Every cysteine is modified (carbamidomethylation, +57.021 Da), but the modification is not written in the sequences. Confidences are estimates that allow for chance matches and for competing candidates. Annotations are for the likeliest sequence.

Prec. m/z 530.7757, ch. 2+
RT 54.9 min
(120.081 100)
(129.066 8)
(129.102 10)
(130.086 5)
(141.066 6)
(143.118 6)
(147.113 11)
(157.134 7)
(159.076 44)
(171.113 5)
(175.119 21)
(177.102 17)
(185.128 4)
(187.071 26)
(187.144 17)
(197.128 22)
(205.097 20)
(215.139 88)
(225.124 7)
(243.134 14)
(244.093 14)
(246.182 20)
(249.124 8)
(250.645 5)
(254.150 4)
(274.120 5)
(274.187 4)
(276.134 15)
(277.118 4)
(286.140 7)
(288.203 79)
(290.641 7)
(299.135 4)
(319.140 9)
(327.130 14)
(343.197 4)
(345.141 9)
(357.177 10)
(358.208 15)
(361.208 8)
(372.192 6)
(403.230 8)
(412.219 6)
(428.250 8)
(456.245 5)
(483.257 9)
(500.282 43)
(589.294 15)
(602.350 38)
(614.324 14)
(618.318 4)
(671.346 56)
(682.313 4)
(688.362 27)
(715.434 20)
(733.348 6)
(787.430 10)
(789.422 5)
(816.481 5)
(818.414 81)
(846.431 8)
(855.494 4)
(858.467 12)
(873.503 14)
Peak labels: y1 +R at 175.119 | y2 +L at 288.203 | y3 +D at 403.230 | y4 +P at 500.282 | y4++ at 250.645 | y5 +N at 614.324 | y6 +G at 671.346 | y7 +F at 818.414 | b2 +EI at 243.134 | y4-NH3 at 483.257 | b2-H2O at 225.124 | b3-H2O at 372.192 | a2 at 215.139 | internal FG-CO at 177.102 | internal FG at 205.097 | internal FGN at 319.140 | internal NPD at 327.130 | immonium F at 120.081
Proposed peptide: EIFGNPDLR [high]
Modified residues: none | Theoretical neutral mass: 1059.5349 Da | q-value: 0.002 | Observed mass: 1059.537 Da | Residues whose order the peaks leave open: E1-I2

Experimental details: Proteins were proteolysed with trypsin. Fragmentation was carried out by HCD, with Orbitrap Exploris 480 as the instrument.